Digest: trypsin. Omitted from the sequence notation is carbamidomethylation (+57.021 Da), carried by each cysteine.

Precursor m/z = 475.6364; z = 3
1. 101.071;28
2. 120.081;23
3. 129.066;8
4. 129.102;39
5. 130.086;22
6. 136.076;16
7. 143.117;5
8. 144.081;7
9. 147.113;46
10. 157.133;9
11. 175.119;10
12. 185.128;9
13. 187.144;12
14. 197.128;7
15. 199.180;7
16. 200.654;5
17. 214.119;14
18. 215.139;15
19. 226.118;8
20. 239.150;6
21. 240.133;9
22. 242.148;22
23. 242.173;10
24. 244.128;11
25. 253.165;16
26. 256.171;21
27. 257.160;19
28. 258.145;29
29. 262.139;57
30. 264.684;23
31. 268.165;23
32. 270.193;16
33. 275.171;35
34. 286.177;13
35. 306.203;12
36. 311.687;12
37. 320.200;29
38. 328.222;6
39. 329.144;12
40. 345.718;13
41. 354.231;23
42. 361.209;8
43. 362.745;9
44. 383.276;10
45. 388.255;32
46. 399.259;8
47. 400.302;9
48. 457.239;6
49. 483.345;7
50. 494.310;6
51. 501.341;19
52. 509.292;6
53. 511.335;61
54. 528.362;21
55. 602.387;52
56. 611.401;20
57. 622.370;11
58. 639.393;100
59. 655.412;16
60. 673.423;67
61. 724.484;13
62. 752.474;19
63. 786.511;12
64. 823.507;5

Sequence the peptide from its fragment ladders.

Precursor m/z = 475.6364, charge = 3+, neutral mass = 1423.887 Da.

Take water plus a proton (19.018) as the start and read the y series from the C-terminus:
y1 147.113: +128.095 = K
y2 275.171: +128.058 = Q
y3 388.255: +113.084 = L/I
y4 501.341: +113.086 = L/I
y5 602.387: +101.046 = T
y6 673.423: +71.036 = A
y7 786.511: +113.088 = L/I
Step from the final y ion to the whole peptide (MH+): 638.38 = a gap, left open

b ladder as read from the N-terminus, with a proton (1.007) as the base:
b2 270.193: +269.186 = perhaps L/I + R (order unknown)
b3 383.276: +113.083 = L/I
b4 511.335: +128.059 = Q
b5 639.393: +128.058 = Q
b6 752.474: +113.081 = L/I
b7 823.507: +71.033 = A

Result: (269.186 Da)LQQLATLLQK, incomplete where a mass is shown. I and L are not distinguished.

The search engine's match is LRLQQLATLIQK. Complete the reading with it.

269.186 Da is LR, whose residues add up to 269.185.
The whole peptide comes to 1423.887 Da, against 1423.887 measured.

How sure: 0.99
Annotation: 101.071 [Q immonium], 129.102 [y1-H2O], 130.086 [y1-NH3], 147.113 [y1], 157.133 [int. LA-CO], 185.128 [int. LA], 187.144 [int. TL-CO], 197.128 [int. TL-H2O], 215.139 [int. TL], 242.148 [int. LQ], 253.165 [b2-NH3], 256.171 [b4^2], 257.160 [y2-H2O], 258.145 [y2-NH3], 268.165 [int. LAT-H2O], 270.193 [b2], 275.171 [y2], 286.177 [int. LAT], 311.687 [b5-NH3^2], 320.200 [b5^2], 328.222 [int. TLI], 383.276 [b3], 388.255 [y3], 399.259 [int. LATL], 494.310 [b4-NH3], 501.341 [y4], 511.335 [b4], 602.387 [y5], 611.401 [a5], 622.370 [b5-NH3], 639.393 [b5], 655.412 [y6-H2O], 673.423 [y6], 724.484 [a6], 752.474 [b6], 786.511 [y7], 823.507 [b7]